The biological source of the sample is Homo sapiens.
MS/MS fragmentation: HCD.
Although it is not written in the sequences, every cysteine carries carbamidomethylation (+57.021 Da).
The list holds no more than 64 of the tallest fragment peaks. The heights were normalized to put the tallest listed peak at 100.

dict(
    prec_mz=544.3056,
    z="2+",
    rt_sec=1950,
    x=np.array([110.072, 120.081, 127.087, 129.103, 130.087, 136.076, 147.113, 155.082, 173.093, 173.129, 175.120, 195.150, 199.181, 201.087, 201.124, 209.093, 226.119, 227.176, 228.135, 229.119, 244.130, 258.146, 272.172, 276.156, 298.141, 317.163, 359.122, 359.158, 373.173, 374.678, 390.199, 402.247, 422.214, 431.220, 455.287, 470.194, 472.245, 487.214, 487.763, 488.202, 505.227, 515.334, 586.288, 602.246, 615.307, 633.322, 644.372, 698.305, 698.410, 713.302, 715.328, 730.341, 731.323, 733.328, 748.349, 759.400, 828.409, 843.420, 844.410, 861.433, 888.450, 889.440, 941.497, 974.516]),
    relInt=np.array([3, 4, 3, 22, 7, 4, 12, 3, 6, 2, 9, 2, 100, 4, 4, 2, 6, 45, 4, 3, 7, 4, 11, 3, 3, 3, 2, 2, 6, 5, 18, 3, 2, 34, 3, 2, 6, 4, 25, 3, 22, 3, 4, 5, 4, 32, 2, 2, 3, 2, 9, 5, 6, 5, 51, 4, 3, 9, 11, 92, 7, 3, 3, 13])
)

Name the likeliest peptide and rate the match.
{"LLLDKDNEK": "firm, 99%"}

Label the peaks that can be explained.
129.103 → y(1)-H2O
130.087 → y(1)-NH3
147.113 → y(1)
199.181 → a(2)
201.124 → internal-LD-CO
227.176 → b(2)
229.119 → internal-LD
244.130 → internal-DK
258.146 → y(2)-H2O
276.156 → y(2)
317.163 → y(5)++
359.122 → internal-DNE
359.158 → internal-DKD
373.173 → y(3)-NH3
374.678 → y(6)++
390.199 → y(3)
422.214 → y(7)-H2O++
431.220 → y(7)++
455.287 → b(4)
472.245 → internal-LDKD
487.214 → y(4)-H2O
487.763 → y(8)++
488.202 → y(4)-NH3
505.227 → y(4)
615.307 → y(5)-H2O
633.322 → y(5)
698.410 → b(6)
730.341 → y(6)-H2O
731.323 → y(6)-NH3
748.349 → y(6)
843.420 → y(7)-H2O
844.410 → y(7)-NH3
861.433 → y(7)
941.497 → b(8)
974.516 → y(8)

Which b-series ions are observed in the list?
b2, b4, b6 and b8.

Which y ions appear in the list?
y1, y2, y3, y4, y5, y6, y7 and y8.

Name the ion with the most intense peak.
m/z 199.181 is labelled a(2), which refers to the first 2 residues (LL), charge 1+, minus CO.

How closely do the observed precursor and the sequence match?
Computed m/z 544.3033, giving +4.2 ppm error.